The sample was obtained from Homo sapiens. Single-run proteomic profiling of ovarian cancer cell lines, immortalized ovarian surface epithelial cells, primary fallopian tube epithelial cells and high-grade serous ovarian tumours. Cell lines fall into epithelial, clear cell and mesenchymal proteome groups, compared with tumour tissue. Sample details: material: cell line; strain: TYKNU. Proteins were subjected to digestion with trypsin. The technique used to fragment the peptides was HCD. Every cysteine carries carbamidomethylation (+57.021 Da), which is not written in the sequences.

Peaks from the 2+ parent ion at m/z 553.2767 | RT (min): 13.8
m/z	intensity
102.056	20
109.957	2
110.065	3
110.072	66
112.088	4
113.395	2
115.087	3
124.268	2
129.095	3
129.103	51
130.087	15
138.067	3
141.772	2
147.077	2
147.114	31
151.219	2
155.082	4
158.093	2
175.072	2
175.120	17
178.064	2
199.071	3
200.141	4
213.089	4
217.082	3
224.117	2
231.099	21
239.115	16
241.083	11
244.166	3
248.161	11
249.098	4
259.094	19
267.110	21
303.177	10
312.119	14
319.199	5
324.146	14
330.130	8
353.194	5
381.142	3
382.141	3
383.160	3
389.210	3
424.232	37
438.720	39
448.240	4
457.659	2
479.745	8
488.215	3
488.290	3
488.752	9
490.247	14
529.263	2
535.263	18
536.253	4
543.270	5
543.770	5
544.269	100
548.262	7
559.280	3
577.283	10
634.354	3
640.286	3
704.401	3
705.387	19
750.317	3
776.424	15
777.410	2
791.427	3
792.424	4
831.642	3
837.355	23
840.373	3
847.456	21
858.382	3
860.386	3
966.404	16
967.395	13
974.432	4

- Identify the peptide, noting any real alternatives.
    EEAAKEEATK (99%)

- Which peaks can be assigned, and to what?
    102.06 a1
  129.10 y1-H2O
  130.09 y1-NH3
  147.11 y1
  200.14 AK internal
  231.10 a2
  241.08 b2-H2O
  248.16 y2
  259.09 b2
  312.12 b3-H2O
  319.20 y3
  330.13 b3
  353.19 y6++
  383.16 b4-H2O
  424.23 y8++
  448.24 y4
  479.75 y9-H2O++
  488.75 y9++
  529.26 b5
  544.27 precursor-H2O++
  559.28 y5-H2O
  577.28 y5
  640.29 b6-H2O
  705.39 y6
  776.42 y7
  840.37 b8-H2O
  847.46 y8
  858.38 b8

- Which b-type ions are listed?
  b2, b3, b5 and b8.